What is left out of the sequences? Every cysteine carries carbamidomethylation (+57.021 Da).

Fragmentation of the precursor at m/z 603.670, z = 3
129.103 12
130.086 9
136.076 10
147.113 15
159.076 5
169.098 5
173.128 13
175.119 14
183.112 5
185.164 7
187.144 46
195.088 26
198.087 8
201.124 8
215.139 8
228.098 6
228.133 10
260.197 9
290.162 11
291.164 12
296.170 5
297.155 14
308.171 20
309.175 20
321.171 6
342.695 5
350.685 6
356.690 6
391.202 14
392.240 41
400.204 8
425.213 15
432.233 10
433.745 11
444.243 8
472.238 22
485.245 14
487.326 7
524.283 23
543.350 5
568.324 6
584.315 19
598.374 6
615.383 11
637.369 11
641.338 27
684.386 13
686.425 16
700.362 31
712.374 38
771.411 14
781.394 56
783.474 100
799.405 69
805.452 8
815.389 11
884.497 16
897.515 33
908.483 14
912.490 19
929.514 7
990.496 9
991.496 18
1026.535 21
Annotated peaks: 129.103 -> y(1)-18 | 130.086 -> y(1)-17 | 147.113 -> y(1) | 159.076 -> internal AS | 169.098 -> internal PA | 173.128 -> internal SL-28 | 183.112 -> internal SL-18 | 201.124 -> internal SL | 228.133 -> internal LN | 260.197 -> y(2) | 297.155 -> internal PAQ | 321.171 -> b(7)^2 | 356.690 -> b(8)^2 | 391.202 -> b(9)-18^2 | 392.240 -> y(7)^2 | 400.204 -> b(9)^2 | 425.213 -> internal PAQQ | 485.245 -> b(5) | 487.326 -> y(4) | 524.283 -> internal PAQQV | 584.315 -> b(6) | 615.383 -> y(5) | 637.369 -> internal PAQQVI | 641.338 -> b(7) | 686.425 -> y(6) | 712.374 -> b(8) | 771.411 -> a(9) | 781.394 -> b(9)-18 | 783.474 -> y(7) | 799.405 -> b(9) | 884.497 -> a(10) | 897.515 -> y(8) | 912.490 -> b(10) | 1026.535 -> b(11)
Match: ARGAEVGASLNPAQQVIK
Confidence: 99%
Close rivals: n/a
Modified residues: none
Intensity explained: 64%
Backbone bonds with an ion: 12 of 17
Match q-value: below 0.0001
Species: Frankia alni
Residues whose order the peaks leave open: A1-E5, Q15-V16

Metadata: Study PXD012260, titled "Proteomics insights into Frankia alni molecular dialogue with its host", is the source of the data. Material from Frankia alni ACN14a was analysed. Digested with trypsin. Data acquired on Q Exactive.